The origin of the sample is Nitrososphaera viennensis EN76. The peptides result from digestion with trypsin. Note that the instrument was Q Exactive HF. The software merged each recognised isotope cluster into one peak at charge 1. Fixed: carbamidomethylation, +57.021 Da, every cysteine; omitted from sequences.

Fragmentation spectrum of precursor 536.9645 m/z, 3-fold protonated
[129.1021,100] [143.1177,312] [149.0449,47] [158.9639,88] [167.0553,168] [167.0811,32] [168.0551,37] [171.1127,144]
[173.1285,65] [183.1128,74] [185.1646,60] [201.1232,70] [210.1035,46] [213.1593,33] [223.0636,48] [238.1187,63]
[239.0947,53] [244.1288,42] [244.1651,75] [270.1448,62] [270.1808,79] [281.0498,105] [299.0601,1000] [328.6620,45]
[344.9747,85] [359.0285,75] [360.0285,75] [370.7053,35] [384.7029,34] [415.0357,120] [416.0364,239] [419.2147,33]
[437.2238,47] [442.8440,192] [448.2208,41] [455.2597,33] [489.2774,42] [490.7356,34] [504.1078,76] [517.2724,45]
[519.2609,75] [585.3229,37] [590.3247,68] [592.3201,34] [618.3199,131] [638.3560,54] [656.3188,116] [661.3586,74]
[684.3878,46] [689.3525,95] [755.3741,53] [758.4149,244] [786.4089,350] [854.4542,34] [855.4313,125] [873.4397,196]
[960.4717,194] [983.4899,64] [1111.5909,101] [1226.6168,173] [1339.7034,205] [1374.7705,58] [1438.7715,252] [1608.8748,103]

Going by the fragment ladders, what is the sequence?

The precursor ion (m/z 536.9645, charge 3+) has a neutral mass of 1607.872 Da.

Start at 19.018 (water plus a proton) and follow the y series from the C-terminus:
y2 244.1651: +225.1473 = a mass that would fit K + P
y4 448.2208: +204.0557 = a mass that would fit G + M(+15.99)
y5 519.2609: +71.0401 = A
y6 656.3188: +137.0579 = H
y8 854.4542: +198.1354 = perhaps V + V
y9 983.4899: +129.0357 = E
y10 1111.5909: +128.1010 = K
y11 1226.6168: +115.0259 = D
y12 1339.7034: +113.0866 = L/I
y13 1438.7715: +99.0681 = V
MH+ minus the last y ion: 170.11 = a mass that would fit A + V, or G + L/I

From the N-terminus, the b series, with one proton (1.007) as its origin:
b2 171.1127: +170.1054 = a mass that would fit A + V, or G + L/I
b3 270.1808: +99.0681 = V

What the steps support is [170.1054 Da]VLDKE[198.1354 Da]HA[204.0557 Da][225.1473 Da]; they leave the rest open. L = Leu or Ile.

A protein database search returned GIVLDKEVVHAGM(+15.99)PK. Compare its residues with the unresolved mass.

170.1054 = GI (calculated 170.106)
198.1354 = VV (calculated 198.137)
204.0557 = GM(+15.99) (calculated 204.057)
225.1473 = PK (calculated 225.148)
Calculated mass 1607.871 Da; observed 1607.872 Da.

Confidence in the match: 99%
What each peak is: {"129.10": "y(1)-H2O", "143.12": "a(2)", "171.11": "b(2)", "244.17": "y(2)", "270.18": "b(3)", "328.66": "y(6)^2+", "419.21": "y(8)-NH3^2+", "448.22": "y(4)", "455.26": "y(5)-CH4SO", "519.26": "y(5)", "592.32": "y(6)-CH4SO", "656.32": "y(6)", "854.45": "y(8)", "983.49": "y(9)", "1111.59": "y(10)", "1226.62": "y(11)", "1339.70": "y(12)", "1374.77": "y(13)-CH4SO", "1438.77": "y(13)", "1608.87": "precursor"}